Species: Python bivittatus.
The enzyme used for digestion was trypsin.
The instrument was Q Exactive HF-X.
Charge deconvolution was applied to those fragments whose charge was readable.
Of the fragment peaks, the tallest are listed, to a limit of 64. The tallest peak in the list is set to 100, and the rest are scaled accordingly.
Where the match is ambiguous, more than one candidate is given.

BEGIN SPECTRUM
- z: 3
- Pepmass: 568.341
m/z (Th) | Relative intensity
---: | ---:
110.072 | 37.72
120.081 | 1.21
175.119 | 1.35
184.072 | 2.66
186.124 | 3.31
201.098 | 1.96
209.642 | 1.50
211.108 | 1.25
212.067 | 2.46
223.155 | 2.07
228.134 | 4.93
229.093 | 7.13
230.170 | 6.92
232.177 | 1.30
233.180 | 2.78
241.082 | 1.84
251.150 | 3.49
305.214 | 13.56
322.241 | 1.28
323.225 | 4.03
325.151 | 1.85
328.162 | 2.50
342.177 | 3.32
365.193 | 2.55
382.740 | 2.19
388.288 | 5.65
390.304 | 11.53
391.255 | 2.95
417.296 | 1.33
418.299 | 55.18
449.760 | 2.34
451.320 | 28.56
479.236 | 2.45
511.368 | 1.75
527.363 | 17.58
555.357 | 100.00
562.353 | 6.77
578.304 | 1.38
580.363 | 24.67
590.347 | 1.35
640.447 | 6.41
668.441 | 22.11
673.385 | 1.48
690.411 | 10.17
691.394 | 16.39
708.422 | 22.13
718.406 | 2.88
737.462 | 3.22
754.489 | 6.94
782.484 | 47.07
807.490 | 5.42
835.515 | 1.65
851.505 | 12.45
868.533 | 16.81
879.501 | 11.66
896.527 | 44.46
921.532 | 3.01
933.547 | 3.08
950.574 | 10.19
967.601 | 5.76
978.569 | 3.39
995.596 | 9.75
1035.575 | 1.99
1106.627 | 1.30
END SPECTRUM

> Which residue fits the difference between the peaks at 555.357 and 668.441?
The step is 113.084; leucine or isoleucine (L/I) has residue mass 113.084 and matches it.

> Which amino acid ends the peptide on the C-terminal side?
K, lysine.

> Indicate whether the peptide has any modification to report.
Yes, it is modified: a TMTpro tag on the N-terminus and a TMTpro tag on K9.

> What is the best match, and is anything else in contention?
[+304.2071]-IHLNNVQEK[+304.2071]
Chance of being right: 99%

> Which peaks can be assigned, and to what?
immonium H at 110.072 | int(NN-CO) at 201.098 | int(HL-CO) at 223.155 | int(LN) at 228.134 | int(NN) at 229.093 | int(HL) at 251.150 | whole tag at 305.214 | int(NNV) at 328.162 | int(LNN) at 342.177 | int(HLN) at 365.193 | b4-H2O++ at 382.740 | a1 at 390.304 | b1 at 418.299 | y1 at 451.320 | int(HLNN) at 479.236 | a2 at 527.363 | b2 at 555.357 | y2-H2O at 562.353 | y2 at 580.363 | a3 at 640.447 | b3 at 668.441 | y3-H2O at 690.411 | y3-NH3 at 691.394 | y3 at 708.422 | a4 at 754.489 | b4 at 782.484 | y4 at 807.490 | a5 at 868.533 | b5-NH3 at 879.501 | b5 at 896.527 | y5 at 921.532 | a6 at 967.601 | b6-NH3 at 978.569 | b6 at 995.596 | y6 at 1035.575 | b7-NH3 at 1106.627

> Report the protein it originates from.
LOW QUALITY PROTEIN: coiled-coil domain-containing protein 141 (CCDC141, A0A9F2N2T5), residues 824 to 832.